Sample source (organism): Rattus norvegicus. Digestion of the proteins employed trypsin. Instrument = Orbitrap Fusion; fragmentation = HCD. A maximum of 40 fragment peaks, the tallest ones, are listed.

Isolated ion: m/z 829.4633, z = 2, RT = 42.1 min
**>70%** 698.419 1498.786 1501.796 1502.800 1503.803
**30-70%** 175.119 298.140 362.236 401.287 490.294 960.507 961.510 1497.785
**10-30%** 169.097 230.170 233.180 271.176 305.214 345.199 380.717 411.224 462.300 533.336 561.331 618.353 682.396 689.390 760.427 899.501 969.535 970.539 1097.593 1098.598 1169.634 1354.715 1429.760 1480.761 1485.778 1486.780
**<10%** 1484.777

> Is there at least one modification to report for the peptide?
Yes, it bears a TMTpro tag on the N-terminus.

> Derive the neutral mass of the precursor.
Multiplying (m/z − 1.00728) by 2 gives a neutral mass of 1656.912 Da.

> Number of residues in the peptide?
Peptide length = 14 residues.

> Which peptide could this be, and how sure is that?
[+304.2071]-GQAGAAAEPAELIR
Probability: 99%
Alternatives: nothing close

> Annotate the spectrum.
175.12 (y1); 271.18 (y2-NH3); 298.14 (AEP internal); 305.21 (tag ion); 362.24 (b1); 401.29 (y3); 411.22 (PAEL internal); 462.30 (a2); 490.29 (b2); 533.34 (a3); 561.33 (b3); 618.35 (b4); 689.39 (b5); 698.42 (y6); 760.43 (b6); 960.51 (b8); 961.51 (b8 M+1); 969.54 (y9); 1097.59 (y11)

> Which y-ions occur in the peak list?
y1, y3, y6, y9 and y11.